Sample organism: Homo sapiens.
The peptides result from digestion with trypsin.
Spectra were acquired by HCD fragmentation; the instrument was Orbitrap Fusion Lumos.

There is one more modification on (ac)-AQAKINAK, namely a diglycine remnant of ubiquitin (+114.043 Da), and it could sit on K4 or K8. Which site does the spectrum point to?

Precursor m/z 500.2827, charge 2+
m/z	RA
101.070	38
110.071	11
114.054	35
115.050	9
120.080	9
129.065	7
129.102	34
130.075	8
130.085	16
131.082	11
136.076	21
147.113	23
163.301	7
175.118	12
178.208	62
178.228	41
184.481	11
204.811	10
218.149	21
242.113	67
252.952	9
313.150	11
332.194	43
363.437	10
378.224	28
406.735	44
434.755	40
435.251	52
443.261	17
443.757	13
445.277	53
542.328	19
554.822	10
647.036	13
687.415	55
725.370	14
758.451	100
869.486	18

The modification is located at K4, i.e. (ac)-AQAK(gg)INAK. ion(s): y1 at 147.113, y2 at 218.149 and y4 at 445.277 | fits: K4 | does not fit: K8.

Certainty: very strong
Ions assigned:
- 147.113: y1
- 218.149: y2
- 332.194: y3
- 445.277: y4
- 687.415: y5
- 758.451: y6
- 443.757: y7 2+
- 114.054: b1
- 242.113: b2
- 313.150: b3
- 129.102: y1-H2O
- 130.085: y1-NH3
- 869.486: y7-NH3
- 101.070: imm Q